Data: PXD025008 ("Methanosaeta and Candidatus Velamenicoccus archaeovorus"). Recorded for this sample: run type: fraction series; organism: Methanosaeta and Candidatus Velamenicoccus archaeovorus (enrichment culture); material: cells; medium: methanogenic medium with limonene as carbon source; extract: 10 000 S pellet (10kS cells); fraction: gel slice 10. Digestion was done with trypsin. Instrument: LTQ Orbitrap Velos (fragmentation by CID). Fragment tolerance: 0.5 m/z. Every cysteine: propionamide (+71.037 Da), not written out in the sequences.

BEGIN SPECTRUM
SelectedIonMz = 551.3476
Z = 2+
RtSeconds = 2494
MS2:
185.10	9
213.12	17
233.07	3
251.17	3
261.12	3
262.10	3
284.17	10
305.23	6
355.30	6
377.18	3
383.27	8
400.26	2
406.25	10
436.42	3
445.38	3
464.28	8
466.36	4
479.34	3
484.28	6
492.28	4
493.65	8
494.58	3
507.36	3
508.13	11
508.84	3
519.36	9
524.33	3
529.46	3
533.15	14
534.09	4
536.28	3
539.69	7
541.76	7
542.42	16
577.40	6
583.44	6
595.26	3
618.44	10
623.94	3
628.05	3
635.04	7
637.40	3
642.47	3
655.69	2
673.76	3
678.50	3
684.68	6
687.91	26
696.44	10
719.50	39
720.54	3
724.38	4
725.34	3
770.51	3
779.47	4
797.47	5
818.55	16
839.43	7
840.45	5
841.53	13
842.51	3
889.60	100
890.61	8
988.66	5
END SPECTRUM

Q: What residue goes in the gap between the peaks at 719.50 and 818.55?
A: Between the peaks lies a gap of 99.05, matching valine (V), for which the residue mass is 99.07.

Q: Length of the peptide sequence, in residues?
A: Its length is 11 residues.

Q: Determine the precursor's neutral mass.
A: 1100.681 Da, found by subtracting 1.00728 from the m/z and multiplying the difference by 2.

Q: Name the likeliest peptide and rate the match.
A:
1. IVAVTVLTSAK: very strong, 99%

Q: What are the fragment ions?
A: y_3 +SAK (305.23), y_4 +T (406.25), y_5 +L (519.36), y_6 +V (618.44), y_7 +T (719.50), y_8 +V (818.55), y_9 +A (889.60), y_10 +V (988.66), b_2 +IV (213.12), b_3 +A (284.17), b_4 +V (383.27), b_5 +T (484.28), b_6 +V (583.44), b_7 +L (696.44), b_8 +T (797.47), b_5-H2O (466.36), b_7-H2O (678.50), b_8-H2O (779.47), a_2 (185.10), a_4 (355.30), precursor-H2O^2+ (542.42), y_7 isotope (720.54), y_9 isotope (890.61)